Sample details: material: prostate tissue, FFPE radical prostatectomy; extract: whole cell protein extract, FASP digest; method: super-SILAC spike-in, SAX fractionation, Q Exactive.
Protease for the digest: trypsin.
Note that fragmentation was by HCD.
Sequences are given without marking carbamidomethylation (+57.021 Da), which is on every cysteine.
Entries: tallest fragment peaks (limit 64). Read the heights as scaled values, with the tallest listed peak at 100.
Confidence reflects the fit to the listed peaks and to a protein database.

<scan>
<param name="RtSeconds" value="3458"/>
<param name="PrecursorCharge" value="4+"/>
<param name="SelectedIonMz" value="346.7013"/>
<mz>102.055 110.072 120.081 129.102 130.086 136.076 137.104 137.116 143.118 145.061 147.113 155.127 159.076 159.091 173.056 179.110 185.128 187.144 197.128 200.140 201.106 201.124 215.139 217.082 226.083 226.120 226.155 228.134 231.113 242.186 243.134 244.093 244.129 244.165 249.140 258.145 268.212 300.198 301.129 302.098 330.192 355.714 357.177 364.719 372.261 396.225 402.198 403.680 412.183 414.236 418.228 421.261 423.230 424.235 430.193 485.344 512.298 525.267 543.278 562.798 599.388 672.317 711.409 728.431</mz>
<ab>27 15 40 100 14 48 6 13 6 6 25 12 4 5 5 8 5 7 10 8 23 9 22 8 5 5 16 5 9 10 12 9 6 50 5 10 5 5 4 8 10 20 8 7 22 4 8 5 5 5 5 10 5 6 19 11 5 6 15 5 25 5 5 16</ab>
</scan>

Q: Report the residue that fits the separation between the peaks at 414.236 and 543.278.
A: Here the gap is 129.042, a match for glutamate (E) with its residue mass of 129.043.

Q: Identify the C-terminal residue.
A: Lysine, written K.

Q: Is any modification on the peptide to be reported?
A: The answer is yes: deamidation on N3.

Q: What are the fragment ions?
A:
imm. E 102.055
y1-H2O 129.102
y1-NH3 130.086
y1 147.113
b3 2+ 179.110
y2-H2O 226.155
b2 242.186
y2 244.165
y5 2+ 300.198
int N(+0.98)GE 302.098
y6-H2O 2+ 355.714
int LEN 357.177
y6 2+ 364.719
y3 372.261
b4-H2O 396.225
b4 414.236
y7 2+ 421.261
y11 3+ 424.235
int KN(+0.98)GE 430.193
y4 485.344
b5-H2O 525.267
b5 543.278
y10-H2O 2+ 562.798
y5 599.388
y6-NH3 711.409
y6 728.431

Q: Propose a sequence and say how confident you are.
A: LKN(+0.98)GELENIKPK (confidence 99%)

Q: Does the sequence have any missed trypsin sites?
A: n = 1; after K2.

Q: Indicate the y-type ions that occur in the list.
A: y1, y2, y3, y4, y5, y6, y7 and y11.

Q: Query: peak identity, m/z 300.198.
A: It is y5 2+ at m/z 300.198: the last 5 residues (NIKPK), charge 2+.